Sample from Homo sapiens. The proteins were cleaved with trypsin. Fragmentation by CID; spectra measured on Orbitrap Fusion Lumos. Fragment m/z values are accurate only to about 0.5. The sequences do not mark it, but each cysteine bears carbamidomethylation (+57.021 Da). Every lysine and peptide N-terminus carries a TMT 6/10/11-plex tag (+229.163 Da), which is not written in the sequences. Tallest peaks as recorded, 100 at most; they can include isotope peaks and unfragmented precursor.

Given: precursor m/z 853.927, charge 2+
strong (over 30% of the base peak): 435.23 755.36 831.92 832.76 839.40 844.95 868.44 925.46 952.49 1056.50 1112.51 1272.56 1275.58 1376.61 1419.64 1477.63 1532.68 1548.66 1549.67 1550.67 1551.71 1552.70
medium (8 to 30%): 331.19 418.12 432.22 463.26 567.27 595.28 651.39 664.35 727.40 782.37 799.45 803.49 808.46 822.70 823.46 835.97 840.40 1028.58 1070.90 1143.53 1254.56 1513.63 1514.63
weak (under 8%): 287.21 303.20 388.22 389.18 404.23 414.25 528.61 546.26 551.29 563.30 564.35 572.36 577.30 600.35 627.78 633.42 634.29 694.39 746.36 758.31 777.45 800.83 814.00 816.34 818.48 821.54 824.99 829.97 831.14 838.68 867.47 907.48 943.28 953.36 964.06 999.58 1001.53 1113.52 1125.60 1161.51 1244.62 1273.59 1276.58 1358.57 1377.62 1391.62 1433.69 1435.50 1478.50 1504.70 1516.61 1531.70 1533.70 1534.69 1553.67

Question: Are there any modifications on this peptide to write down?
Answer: Nope.

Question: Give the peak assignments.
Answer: 435.23 y3, 564.35 y4, 651.39 y5, 782.37 y6, 839.40 y7, 952.49 y8, 1112.51 y9, 1275.58 y10, 1376.61 y11, 331.19 b1, 432.22 b2, 595.28 b3, 755.36 b4, 868.44 b5, 925.46 b6, 1056.50 b7, 1143.53 b8, 1272.56 b9, 1419.64 b10, 1532.68 b11, 546.26 y4-H2O, 633.42 y5-H2O, 1358.57 y11-H2O, 414.25 b2-H2O, 577.30 b3-H2O, 907.48 b6-H2O, 1125.60 b8-H2O, 1254.56 b9-H2O, 1514.63 b11-H2O, 303.20 a1, 404.23 a2, 567.27 a3, 727.40 a4, 1028.58 a7, 1244.62 a9, 1391.62 a10, 1504.70 a11, 844.95 precursor-H2O++, 953.36 y8 isotope, 1113.52 y9 isotope, 1273.59 b9 isotope, 1276.58 y10 isotope, 1377.62 y11 isotope, 1533.70 b11 isotope

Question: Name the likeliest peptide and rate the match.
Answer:
1. TTYCLGMSEFLR, confident, 99%

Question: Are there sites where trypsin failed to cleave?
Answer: None present.

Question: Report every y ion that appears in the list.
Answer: y3, y4, y5, y6, y7, y8, y9, y10 and y11.

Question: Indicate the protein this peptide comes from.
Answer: GPN-loop GTPase 2 (GPN2, Q9H9Y4), residues 23 to 34.